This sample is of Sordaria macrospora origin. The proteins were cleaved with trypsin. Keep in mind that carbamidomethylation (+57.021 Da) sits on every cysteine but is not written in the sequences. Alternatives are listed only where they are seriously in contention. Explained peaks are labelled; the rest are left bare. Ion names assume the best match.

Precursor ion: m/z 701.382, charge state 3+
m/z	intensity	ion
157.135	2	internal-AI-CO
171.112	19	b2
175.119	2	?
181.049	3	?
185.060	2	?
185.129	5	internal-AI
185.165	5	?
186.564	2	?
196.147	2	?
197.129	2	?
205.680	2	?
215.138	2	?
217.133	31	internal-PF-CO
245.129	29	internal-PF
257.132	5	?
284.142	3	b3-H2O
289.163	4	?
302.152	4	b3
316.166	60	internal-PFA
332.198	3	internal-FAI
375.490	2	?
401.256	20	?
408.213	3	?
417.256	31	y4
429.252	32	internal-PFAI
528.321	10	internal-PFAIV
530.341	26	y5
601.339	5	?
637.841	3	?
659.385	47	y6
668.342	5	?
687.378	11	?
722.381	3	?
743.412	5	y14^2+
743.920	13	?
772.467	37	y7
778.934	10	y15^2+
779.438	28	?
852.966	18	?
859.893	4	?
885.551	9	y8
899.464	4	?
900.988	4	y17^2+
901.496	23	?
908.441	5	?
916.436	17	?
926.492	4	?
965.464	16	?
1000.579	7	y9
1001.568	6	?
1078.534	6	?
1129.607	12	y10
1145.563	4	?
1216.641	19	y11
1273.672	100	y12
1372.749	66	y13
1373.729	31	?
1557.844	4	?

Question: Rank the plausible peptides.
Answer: GLMPFAIVGSEDIIEIGGRK [secure]